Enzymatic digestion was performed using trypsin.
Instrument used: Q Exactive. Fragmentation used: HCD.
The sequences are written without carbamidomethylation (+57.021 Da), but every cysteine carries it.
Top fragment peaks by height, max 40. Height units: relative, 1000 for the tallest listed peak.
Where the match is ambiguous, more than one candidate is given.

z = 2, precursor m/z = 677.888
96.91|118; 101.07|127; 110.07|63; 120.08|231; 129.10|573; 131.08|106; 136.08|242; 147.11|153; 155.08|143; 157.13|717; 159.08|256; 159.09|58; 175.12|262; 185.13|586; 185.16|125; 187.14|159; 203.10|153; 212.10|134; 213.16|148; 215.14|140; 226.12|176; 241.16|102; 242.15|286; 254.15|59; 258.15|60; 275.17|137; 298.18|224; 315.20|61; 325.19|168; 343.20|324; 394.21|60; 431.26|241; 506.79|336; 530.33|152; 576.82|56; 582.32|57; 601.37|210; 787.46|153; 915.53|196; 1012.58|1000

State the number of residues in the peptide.
Length: 15 residues.

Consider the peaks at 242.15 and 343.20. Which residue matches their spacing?
They sit 101.05 apart, and that matches threonine (T) (residue mass 101.05).

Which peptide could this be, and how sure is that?
ALGTPGASVAVGVQK
Assignment confidence: 99%

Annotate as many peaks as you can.
ion	m/z
y11	1012.58
a2	157.13
b2	185.13
y1-H2O	129.10
y11^2+	506.79
b4	343.20
b3	242.15
GT internal	159.08
y4	431.26
y6	601.37
PGA internal	226.12
b4-H2O	325.19
y1	147.11
y8	787.46
y5	530.33
PG internal	155.08
y2	275.17
Imm-Q	101.07
GT-CO internal	131.08
a4	315.20
y2-NH3	258.15
y13-H2O^2+	576.82

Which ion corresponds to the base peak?
The peak at m/z 1012.58 is y11: the last 11 residues (PGASVAVGVQK), charge 1+.